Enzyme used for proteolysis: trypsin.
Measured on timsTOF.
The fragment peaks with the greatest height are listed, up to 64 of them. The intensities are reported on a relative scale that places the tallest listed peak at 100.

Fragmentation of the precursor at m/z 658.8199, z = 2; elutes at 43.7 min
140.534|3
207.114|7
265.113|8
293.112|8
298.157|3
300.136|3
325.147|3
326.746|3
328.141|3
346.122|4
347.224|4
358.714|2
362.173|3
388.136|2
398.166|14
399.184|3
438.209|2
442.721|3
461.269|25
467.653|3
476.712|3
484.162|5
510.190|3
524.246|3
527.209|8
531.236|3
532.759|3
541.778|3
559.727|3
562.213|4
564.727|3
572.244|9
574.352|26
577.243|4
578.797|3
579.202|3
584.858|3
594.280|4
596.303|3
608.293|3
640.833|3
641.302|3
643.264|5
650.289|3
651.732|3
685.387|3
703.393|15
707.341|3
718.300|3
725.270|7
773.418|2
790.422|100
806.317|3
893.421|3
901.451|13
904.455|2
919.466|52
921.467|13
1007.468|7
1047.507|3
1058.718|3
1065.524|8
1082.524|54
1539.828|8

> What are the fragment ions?
207.11 -> a2, 293.11 -> YE internal, 346.12 -> ESE internal, 347.22 -> y3, 398.17 -> b3, 461.27 -> y4, 527.21 -> b4, 532.76 -> y9-H2O++, 574.35 -> y5, 685.39 -> y6-H2O, 703.39 -> y6, 725.27 -> b6-H2O, 790.42 -> y7, 901.45 -> y8-H2O, 919.47 -> y8, 1082.52 -> y9

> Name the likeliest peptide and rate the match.
AYYESEINSLK (confidence 0.99)